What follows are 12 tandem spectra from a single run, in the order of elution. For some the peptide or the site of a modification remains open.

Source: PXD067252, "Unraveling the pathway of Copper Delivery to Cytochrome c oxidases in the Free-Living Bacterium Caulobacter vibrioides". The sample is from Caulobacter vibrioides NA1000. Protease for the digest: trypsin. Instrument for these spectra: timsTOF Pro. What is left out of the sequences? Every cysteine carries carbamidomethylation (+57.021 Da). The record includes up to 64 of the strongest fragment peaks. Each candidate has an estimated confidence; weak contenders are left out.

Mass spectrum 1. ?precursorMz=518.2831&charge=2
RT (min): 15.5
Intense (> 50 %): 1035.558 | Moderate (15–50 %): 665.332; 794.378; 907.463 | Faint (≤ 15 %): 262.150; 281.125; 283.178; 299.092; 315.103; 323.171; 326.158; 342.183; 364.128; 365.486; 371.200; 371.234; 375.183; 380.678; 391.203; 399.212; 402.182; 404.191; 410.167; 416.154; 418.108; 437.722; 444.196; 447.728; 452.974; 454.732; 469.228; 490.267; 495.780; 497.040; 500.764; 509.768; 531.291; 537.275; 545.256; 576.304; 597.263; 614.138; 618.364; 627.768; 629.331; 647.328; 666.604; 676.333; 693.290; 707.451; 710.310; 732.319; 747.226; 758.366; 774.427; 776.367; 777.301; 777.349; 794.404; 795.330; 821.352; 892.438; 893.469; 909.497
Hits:
  KIEQFQSR 99%
Calculated monoisotopic mass: 1034.5509 Da | Explained intensity: 72% | Organism: Caulobacter vibrioides
What each peak is: 262.150: y2+, 371.234: b3+, 404.191: QFQ internal, 509.768: p-NH3++, 537.275: y4+, 629.331: b5-NH3+, 647.328: y5-H2O+, 665.332: y5+, 774.427: b6+, 776.367: y6-H2O+, 777.349: y6-NH3+, 794.378: y6+, 907.463: y7+, 1035.558: p+

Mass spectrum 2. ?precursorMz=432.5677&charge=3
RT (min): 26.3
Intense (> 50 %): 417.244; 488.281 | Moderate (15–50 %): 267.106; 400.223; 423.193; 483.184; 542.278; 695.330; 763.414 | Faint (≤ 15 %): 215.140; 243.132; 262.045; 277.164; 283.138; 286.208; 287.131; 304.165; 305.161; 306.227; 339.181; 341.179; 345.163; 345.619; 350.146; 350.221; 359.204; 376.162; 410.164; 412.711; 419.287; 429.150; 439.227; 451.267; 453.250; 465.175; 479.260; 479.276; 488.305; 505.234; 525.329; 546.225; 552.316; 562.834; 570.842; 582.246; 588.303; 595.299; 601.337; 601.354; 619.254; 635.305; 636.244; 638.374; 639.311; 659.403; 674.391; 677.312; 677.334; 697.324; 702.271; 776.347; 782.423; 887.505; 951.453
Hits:
  LVHETDLALER 99%
Calculated monoisotopic mass: 1294.6881 Da | Explained intensity: 43% | Organism: Caulobacter vibrioides
What each peak is: 287.131: y2-NH3+, 304.165: y2+, 350.221: b3+, 400.223: y3-NH3+, 417.244: y3+, 451.267: a4+, 479.260: b4+, 483.184: HETD internal, 488.281: y4+, 542.278: y9++, 677.334: b6-H2O+, 695.330: b6+

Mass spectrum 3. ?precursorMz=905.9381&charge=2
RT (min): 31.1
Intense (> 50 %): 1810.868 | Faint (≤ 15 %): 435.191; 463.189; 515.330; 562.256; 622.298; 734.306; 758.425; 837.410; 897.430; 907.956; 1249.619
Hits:
  HMGHVGDAFTGADLVQR 90%
Calculated monoisotopic mass: 1809.8581 Da | Explained intensity: 90% | Organism: Caulobacter vibrioides
What each peak is: 435.191: a4+, 463.189: b4+, 515.330: y4+, 562.256: b5+, 734.306: b7+, 758.425: y7+, 837.410: y16++, 897.430: p-NH3++, 1249.619: y12+, 1810.868: p+

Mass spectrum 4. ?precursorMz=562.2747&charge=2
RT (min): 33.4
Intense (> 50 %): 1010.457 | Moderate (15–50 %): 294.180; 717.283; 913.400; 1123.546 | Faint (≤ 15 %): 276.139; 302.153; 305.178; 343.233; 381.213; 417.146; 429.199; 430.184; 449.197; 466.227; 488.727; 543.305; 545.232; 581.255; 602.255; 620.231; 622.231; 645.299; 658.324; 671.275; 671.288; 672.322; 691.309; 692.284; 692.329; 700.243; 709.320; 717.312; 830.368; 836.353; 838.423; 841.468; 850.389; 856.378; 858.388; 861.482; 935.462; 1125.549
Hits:
  IPGFQDGDFK 99%
Calculated monoisotopic mass: 1122.5346 Da | Explained intensity: 77% | Organism: Caulobacter vibrioides
What each peak is: 294.180: y2+, 449.197: y4-NH3+, 466.227: y4+, 545.232: PGFQD internal, 581.255: y5+, 602.255: PGFQDG internal, 658.324: b6+, 691.309: y6-H2O+, 692.284: y6-NH3+, 709.320: y6+, 830.368: b8+, 856.378: y7+, 913.400: y8+, 1010.457: y9+, 1123.546: p+

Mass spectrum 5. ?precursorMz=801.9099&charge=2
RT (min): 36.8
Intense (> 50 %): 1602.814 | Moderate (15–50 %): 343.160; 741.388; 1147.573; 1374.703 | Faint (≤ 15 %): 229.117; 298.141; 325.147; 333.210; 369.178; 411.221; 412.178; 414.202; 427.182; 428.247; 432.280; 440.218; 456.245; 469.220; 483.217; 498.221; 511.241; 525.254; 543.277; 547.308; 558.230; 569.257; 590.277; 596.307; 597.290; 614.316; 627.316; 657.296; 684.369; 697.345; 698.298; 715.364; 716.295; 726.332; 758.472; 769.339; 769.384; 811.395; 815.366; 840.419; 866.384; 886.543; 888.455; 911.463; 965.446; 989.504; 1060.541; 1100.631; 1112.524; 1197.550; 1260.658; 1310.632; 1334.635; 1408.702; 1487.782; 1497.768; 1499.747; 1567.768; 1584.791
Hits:
  DLNLSATFGHDVSVK 99%
Calculated monoisotopic mass: 1601.8049 Da | Explained intensity: 67% | Organism: Caulobacter vibrioides
What each peak is: 229.117: b2+, 325.147: b3-H2O+, 333.210: y3+, 343.160: b3+, 428.247: a4+, 432.280: y4+, 456.245: b4+, 543.277: b5+, 547.308: y5+, 596.307: b6-H2O+, 597.290: b6-NH3+, 614.316: b6+, 684.369: y6+, 697.345: b7-H2O+, 715.364: b7+, 741.388: y7+, 888.455: y8+, 989.504: y9+, 1060.541: y10+, 1147.573: y11+, 1260.658: y12+, 1374.703: y13+, 1487.782: y14+, 1602.814: p+

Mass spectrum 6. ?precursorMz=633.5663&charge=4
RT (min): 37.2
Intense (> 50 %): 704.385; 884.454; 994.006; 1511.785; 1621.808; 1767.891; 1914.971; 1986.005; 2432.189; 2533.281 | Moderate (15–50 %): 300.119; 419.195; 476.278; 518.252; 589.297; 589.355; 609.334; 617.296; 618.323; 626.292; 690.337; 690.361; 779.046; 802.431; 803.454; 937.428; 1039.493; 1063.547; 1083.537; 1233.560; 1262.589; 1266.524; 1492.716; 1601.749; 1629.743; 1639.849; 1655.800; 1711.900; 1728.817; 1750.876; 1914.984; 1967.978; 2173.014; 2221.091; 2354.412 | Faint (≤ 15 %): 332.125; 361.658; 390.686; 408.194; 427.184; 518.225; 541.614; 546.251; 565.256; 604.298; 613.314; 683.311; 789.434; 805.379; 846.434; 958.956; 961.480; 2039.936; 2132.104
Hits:
  VPDSFAFGAQSVGRGDHVDLDTLK 90%
Calculated monoisotopic mass: 2530.2452 Da | Explained intensity: 45% | Organism: Caulobacter vibrioides
What each peak is: 300.119: PDS internal, 476.278: y4+, 518.225: PDSFA internal, 546.251: b5+, 589.297: a6+, 589.355: y5+, 617.296: b6+, 704.385: y6+, 779.046: y22+++, 803.454: y7+, 884.454: y17++, 1511.785: y14+, 1639.849: y15+, 1728.817: b17+, 1750.876: y17-NH3+, 1767.891: y17+, 1914.971: y18+, 1967.978: y19-H2O+, 1986.005: y19+, 2432.189: y23+

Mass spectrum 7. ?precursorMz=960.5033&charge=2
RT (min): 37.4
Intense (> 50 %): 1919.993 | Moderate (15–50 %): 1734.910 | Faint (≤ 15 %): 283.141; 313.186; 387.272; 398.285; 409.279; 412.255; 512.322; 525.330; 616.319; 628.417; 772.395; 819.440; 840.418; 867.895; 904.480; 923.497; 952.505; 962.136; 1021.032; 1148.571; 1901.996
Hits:
  ANPPHVGVVGATGLVGGMMR 60%
What each peak is: 283.141: b3+, 616.319: b6+, 772.395: b8+, 819.440: y17++, 1148.571: y12+, 1734.910: y18+, 1919.993: p+

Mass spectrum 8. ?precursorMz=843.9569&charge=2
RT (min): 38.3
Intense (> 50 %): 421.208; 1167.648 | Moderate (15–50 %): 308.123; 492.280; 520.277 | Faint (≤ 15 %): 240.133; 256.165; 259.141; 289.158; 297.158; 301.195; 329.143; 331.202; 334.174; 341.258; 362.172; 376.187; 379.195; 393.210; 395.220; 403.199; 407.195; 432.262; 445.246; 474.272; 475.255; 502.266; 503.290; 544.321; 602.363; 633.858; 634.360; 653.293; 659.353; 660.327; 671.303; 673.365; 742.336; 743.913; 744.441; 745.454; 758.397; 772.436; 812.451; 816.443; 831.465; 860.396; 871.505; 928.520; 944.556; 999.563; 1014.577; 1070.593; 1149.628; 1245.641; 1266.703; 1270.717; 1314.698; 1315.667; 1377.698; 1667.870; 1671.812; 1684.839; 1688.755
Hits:
  SGYLVPAAGVVEVNGVR 90%
Calculated monoisotopic mass: 1685.9101 Da | Explained intensity: 71% | Organism: Caulobacter vibrioides
What each peak is: 240.133: PAA internal, 256.165: GVV internal, 297.158: PAAG internal, 308.123: b3+, 331.202: y3+, 334.174: GYL internal, 393.210: a4+, 403.199: b4-H2O+, 421.208: b4+, 445.246: y4+, 492.280: a5+, 502.266: b5-H2O+, 520.277: b5+, 544.321: y5+, 633.858: y13++, 634.360: y13++ isotope, 673.365: y6+, 772.436: y7+, 871.505: y8+, 928.520: y9+, 999.563: y10+, 1014.577: b11+, 1070.593: y11+, 1149.628: y12-H2O+, 1167.648: y12+, 1266.703: y13+

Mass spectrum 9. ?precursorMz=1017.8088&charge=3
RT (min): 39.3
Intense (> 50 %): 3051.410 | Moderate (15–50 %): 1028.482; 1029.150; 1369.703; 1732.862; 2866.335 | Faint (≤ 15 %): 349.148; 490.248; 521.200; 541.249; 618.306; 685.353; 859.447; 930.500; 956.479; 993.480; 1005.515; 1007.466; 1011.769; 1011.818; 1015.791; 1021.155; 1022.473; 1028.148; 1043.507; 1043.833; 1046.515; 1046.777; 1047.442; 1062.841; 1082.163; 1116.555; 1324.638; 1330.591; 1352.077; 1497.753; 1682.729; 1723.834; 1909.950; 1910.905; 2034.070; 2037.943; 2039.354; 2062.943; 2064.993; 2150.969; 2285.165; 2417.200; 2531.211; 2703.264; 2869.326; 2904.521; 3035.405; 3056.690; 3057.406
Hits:
  NAYGDDMYIVHFQQPGVADAQLGADVEK 90%
Calculated monoisotopic mass: 3050.4080 Da | Explained intensity: 62% | Organism: Caulobacter vibrioides
What each peak is: 349.148: b3+, 490.248: y4+, 521.200: b5+, 541.249: HFQQ internal, 618.306: y6+, 685.353: y14++, 859.447: y8+, 930.500: y9+, 1011.818: p-H2O+++, 1028.482: y10-NH3+, 1116.555: y11+, 1330.591: b25-NH3++, 1369.703: y14+, 1497.753: y15+, 1682.729: b14+, 1909.950: y18+, 2285.165: y21+, 2531.211: y23+, 2703.264: y25+, 2866.335: y26+, 3051.410: p+

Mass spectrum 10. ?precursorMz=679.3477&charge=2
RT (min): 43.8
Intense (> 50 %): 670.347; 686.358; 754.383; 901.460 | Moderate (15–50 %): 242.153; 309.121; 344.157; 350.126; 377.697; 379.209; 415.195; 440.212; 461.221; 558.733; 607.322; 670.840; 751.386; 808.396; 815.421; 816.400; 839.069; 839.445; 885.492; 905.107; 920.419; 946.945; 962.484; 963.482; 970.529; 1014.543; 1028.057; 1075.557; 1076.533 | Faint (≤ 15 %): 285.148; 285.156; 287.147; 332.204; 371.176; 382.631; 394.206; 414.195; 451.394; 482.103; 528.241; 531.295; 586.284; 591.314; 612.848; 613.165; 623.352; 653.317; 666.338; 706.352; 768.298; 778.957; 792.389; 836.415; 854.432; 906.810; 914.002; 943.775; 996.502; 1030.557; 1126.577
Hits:
  QSQIFFEVFGR 99%
Calculated monoisotopic mass: 1356.6826 Da | Explained intensity: 33% | Organism: Caulobacter vibrioides
What each peak is: 344.157: b3+, 377.697: y6++, 379.209: y3+, 440.212: b4-NH3+, 607.322: y5+, 670.347: p-H2O++, 670.840: p-NH3++, 751.386: b6+, 754.383: y6+, 901.460: y7+, 1014.543: y8+

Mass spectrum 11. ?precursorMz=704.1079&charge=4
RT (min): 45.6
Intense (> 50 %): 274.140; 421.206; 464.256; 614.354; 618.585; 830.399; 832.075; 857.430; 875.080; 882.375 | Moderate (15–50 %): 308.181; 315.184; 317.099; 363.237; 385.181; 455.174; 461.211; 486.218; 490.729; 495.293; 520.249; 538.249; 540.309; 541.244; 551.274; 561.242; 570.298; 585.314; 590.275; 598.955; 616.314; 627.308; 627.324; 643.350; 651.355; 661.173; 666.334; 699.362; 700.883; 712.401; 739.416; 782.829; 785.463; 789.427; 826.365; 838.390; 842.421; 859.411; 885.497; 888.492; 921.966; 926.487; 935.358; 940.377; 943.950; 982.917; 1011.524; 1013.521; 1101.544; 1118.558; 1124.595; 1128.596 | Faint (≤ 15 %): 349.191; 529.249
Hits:
  VKDTDTQALESDLSSVLGLDVSIDHR 90%
Calculated monoisotopic mass: 2812.4090 Da | Explained intensity: 17% | Organism: Caulobacter vibrioides
What each peak is: 421.206: y7++, 551.274: b10++, 627.324: y5+, 699.362: y13++, 859.411: b8+, 921.966: b18-NH3++, 1011.524: y9+, 1013.521: y19++, 1101.544: b10+, 1124.595: y10+

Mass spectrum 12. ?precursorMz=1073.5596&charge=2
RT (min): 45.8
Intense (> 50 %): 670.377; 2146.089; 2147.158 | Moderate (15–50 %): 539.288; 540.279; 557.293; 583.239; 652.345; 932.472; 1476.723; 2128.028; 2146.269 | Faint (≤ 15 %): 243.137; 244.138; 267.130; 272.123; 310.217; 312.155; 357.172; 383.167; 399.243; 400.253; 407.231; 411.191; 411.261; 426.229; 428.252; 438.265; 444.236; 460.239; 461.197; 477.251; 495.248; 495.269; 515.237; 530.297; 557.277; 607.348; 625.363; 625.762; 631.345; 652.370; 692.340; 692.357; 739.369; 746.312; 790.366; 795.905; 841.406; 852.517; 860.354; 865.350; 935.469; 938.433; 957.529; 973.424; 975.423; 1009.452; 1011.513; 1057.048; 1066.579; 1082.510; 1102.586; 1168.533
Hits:
  EISLNIPLVSAAMDTVTESR 90%
Calculated monoisotopic mass: 2145.0987 Da | Explained intensity: 26% | Organism: Caulobacter vibrioides
What each peak is: 243.137: b2+, 244.138: y2-H2O+, 312.155: b3-H2O+, 428.252: ISLN internal, 539.288: b5-H2O+, 557.293: b5+, 652.370: b6-H2O+, 670.377: b6+, 692.357: y6+, 790.366: y7-NH3+, 938.433: y8+, 1009.452: y9+, 1476.723: y14+